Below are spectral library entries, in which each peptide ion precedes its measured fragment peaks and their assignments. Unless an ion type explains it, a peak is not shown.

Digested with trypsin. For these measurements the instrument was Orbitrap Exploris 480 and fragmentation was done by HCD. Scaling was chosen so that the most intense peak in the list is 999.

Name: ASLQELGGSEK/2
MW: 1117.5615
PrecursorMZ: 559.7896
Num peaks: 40
129.102 128 y1-H2O
130.086 52 y1-NH3
131.081 240 a2
141.066 37 b2-H2O
147.113 154 y1
159.076 272 b2
173.128 317 int SL-CO
183.113 38 int SL-H2O
201.123 109 int SL
230.113 26 y5-H2O^2+
242.150 322 int LQ
254.150 363 b3-H2O
258.108 106 int QE
258.144 81 y2-H2O
272.161 55 b3
276.155 77 y2
295.661 26 y6^2+
329.181 52 int SLQ
331.125 26 int GGSE
363.187 105 y3
371.192 102 int LQE
400.218 56 b4
402.198 30 y4-H2O
415.205 226 y8-H2O^2+
420.208 174 y4
424.212 53 y8^2+
459.220 49 y5-H2O
472.240 49 y9-NH3^2+
477.230 789 y5
480.754 31 y9^2+
529.260 51 b5
572.309 40 y6-H2O
590.314 613 y6
701.348 225 y7-H2O
719.357 999 y7
829.405 153 y8-H2O
830.390 682 y8-NH3
847.414 610 y8
960.498 200 y9
1047.530 84 y10
ID confidence: 99%

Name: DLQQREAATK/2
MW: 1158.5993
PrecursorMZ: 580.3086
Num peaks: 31
129.102 648 y1-H2O
130.086 527 y1-NH3
147.113 759 y1
201.123 963 a2
229.118 206 b2
230.150 157 y2-H2O
248.160 638 y2
319.198 157 y3
385.694 87 b6^2+
390.236 168 y4
421.213 96 b7^2+
457.741 105 y8-NH3^2+
466.249 226 y8^2+
519.275 76 y5
522.794 355 y9^2+
571.302 213 precursor-H2O^2+
571.798 253 precursor-NH3^2+
641.338 77 b5
675.375 114 y6
742.389 91 a6
770.379 223 b6
803.435 203 y7
813.419 187 a7
824.389 95 b7-NH3
841.417 400 b7
884.459 421 a8
912.452 999 b8
931.499 371 y8
985.504 166 a9
995.489 134 b9-H2O
1013.502 398 b9
ID confidence: 99%